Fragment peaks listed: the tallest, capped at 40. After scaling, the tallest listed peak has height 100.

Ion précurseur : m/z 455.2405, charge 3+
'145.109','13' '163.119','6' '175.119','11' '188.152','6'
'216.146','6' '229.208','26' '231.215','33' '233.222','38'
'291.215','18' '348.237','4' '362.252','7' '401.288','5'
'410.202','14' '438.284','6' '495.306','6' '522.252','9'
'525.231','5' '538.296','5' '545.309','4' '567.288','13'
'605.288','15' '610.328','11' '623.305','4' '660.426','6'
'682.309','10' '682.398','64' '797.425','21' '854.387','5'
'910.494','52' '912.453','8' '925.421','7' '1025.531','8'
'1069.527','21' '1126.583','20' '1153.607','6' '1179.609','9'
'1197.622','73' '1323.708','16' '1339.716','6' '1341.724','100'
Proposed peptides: {"[+144.1021]-GM[+15.9949]SPSDEVLIR": 0.60}
Interpreted peaks: 145.109 is whole tag, 175.119 is y1, 401.288 is y3, 910.494 is y8-18

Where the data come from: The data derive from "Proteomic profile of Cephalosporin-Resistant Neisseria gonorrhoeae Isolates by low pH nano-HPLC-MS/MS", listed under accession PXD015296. The biological material was derived from Neisseria gonorrhoeae. Experimental condition: material: cells; medium: GC agar; time: 20 h growth; extract: whole-cell lysate, tryptic peptides; itraq channels: reference strain ATCC 49226 (114) and three cephalosporin-resistant clinical isolates (115, 116, 117). Protease used: trypsin. MS instrument: Q Exactive.